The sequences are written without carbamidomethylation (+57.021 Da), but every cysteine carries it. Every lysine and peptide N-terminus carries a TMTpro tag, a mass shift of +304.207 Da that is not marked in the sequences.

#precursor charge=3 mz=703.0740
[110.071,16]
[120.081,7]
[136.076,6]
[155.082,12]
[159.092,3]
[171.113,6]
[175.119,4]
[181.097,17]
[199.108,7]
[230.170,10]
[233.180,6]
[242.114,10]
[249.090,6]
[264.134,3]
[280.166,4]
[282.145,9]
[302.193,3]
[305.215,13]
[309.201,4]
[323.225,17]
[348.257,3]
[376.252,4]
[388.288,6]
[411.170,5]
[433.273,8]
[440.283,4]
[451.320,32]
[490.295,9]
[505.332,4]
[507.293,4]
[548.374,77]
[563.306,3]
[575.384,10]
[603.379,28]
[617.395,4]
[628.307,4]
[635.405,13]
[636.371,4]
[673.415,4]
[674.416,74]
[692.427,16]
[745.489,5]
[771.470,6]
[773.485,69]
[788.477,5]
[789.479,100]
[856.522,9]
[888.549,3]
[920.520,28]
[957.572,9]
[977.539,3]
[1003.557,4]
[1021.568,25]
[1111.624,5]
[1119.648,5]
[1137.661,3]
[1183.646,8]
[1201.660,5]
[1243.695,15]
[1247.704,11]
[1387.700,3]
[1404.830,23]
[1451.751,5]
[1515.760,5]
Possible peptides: {"QGIAVM[Oxidation]TPTVPGSPK": "almost certain"}
Calculated mass: 2106.2004 Da
Precursor mass error: -0.1 ppm
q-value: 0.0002
From protein: SH3 and multiple ankyrin repeat domains protein 2 (Shank2, Q9QX74)
Species: Rattus norvegicus
Neutral mass: 2106.200 Da
Assigned peaks: {"y5": 789.479, "y2": 548.374, "b4": 674.416, "b5": 773.485, "y1": 451.320, "b6": 920.520, "b3": 603.379, "b7": 1021.568, "int. TP-18": 181.097, "y4": 692.427, "tag ion": 305.215, "y3": 635.405, "int. PG": 155.082, "a3": 575.384, "int. PGS": 242.114, "b7-64": 957.572, "b2": 490.295, "b6-64": 856.522, "b1": 433.273, "int. TP": 199.108, "int. M[Oxidation]T": 249.090, "y5-18": 771.470, "int. GI": 171.113, "a5": 745.489, "b9-18": 1201.660, "b7-18": 1003.557, "y3-18": 617.395, "y3-18^2": 309.201, "y6": 888.549}

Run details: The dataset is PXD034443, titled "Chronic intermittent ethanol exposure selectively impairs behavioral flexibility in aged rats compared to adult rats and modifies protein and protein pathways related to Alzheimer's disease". Biological source: Rattus norvegicus. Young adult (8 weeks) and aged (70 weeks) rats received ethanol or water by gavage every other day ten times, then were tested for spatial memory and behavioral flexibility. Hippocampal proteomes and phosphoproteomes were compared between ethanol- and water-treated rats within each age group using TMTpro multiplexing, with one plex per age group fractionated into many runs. Sample conditions: material: hippocampus; time: aged (70 weeks old at start); tmt mix: ethanol gavage and water gavage rats; fraction: 9. Enzymatic digestion was performed using trypsin. Mass spectrometer used: Q Exactive HF.